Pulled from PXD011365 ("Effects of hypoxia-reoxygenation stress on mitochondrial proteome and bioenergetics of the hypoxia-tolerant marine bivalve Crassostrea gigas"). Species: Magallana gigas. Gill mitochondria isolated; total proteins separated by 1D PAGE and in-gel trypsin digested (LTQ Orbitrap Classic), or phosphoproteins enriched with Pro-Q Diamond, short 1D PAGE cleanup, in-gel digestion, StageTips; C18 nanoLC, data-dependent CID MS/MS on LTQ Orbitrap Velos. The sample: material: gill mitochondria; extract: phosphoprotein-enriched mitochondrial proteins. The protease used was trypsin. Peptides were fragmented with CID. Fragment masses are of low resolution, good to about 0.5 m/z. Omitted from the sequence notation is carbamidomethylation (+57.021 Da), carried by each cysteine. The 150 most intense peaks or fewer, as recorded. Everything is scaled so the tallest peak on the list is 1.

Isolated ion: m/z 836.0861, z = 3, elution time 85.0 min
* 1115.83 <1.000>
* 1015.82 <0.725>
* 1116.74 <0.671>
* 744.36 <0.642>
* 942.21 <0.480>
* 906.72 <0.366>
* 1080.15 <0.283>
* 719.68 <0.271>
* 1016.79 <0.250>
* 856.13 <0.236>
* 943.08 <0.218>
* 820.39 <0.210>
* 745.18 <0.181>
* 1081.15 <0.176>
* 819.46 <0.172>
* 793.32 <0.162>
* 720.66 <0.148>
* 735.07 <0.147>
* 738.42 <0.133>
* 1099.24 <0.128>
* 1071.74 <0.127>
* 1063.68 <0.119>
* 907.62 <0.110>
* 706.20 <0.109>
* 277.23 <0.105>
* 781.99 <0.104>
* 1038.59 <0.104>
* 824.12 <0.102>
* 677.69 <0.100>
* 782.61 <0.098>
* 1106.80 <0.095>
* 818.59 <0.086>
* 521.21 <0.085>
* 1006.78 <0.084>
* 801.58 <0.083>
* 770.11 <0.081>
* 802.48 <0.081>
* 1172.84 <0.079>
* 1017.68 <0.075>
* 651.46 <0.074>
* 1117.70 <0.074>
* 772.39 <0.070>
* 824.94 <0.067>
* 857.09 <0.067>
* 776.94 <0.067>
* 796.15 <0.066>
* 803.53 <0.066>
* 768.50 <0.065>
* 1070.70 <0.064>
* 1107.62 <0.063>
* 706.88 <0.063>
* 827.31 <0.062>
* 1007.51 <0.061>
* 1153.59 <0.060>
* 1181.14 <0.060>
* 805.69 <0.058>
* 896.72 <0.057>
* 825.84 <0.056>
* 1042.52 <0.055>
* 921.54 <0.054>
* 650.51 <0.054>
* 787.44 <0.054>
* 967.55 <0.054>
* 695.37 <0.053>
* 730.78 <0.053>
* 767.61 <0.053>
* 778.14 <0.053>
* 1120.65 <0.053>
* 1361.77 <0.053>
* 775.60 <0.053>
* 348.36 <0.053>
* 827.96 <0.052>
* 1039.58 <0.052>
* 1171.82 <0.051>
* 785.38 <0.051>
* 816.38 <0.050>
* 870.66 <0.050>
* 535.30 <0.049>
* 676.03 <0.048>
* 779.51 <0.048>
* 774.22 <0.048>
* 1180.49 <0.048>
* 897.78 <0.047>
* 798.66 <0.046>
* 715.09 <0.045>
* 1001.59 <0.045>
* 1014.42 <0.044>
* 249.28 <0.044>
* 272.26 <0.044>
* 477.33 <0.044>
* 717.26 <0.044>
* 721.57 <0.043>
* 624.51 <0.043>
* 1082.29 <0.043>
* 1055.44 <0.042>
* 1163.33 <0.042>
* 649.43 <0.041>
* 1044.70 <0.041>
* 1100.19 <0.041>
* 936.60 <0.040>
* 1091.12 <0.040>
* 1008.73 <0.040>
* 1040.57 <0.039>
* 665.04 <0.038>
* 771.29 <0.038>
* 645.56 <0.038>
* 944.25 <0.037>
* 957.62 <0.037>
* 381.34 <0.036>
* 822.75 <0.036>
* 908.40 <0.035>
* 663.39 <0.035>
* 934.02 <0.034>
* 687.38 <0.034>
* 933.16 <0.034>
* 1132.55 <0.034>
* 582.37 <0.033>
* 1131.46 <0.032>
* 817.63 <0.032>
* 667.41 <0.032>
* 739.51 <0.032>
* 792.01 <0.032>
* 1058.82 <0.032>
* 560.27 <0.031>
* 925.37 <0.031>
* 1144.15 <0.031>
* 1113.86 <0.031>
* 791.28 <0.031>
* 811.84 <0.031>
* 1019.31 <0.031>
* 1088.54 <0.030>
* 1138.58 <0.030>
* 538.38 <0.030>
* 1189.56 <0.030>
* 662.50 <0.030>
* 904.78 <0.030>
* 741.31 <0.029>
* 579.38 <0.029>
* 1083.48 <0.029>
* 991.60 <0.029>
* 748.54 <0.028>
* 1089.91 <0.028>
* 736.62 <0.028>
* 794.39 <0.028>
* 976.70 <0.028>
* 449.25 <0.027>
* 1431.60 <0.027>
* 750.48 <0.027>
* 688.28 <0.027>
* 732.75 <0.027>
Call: YLAEFATGTDRKDAAESSLVAYK - 99%
Modified residues: none
Chemical formula: C111H172N28O38
Monoisotopic mass: 2505.2387 Da
Precursor mass error: -0.9 ppm
Share of listed intensity explained: 38%
Bonds covered: 12 of 22
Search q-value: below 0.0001
Observed mass: 2505.236 Da
Order taken from the database: Y1-L2, G8-D10, R11-K12, A15-V20, Y22-K23
Annotated peaks:
m/z 1115.83: y21^2
m/z 1015.82: y19^2
m/z 744.36: y21^3
m/z 942.21: y18^2
m/z 906.72: y17^2
m/z 1080.15: y20^2
m/z 719.68: y13^2
m/z 856.13: y16^2
m/z 735.07: b13^2
m/z 1099.24: b21^2
m/z 1063.68: b20^2
m/z 277.23: b2
m/z 1038.59: y10
m/z 677.69: b12^2 or y19^3
m/z 818.59: y15-H2O^2
m/z 1153.59: y11
m/z 967.55: y9
m/z 695.37: b6
m/z 1039.58: y10 M+1
m/z 477.33: b4
m/z 381.34: y3